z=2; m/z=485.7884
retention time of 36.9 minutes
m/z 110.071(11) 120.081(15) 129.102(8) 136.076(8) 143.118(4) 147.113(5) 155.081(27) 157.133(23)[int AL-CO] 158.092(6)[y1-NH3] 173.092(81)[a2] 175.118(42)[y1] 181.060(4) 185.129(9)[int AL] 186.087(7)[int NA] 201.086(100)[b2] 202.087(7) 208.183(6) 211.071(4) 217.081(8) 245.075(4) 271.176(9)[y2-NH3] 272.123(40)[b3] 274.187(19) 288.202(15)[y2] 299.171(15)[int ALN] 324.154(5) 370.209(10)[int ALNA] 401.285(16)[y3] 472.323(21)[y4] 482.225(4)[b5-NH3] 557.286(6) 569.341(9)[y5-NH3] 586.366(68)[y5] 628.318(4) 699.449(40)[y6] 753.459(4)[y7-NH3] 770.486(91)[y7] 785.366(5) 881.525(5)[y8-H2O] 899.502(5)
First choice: AEALNAILR
Match confidence: secure
Close rivals: none
Modifications: none
Molecular formula: C42H75N13O13
Intensity explained: 80%
Bond coverage: 7 of 8
Precursor neutral mass: 969.562 Da

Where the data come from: The sample was digested using trypsin. Setup: Q Exactive, HCD.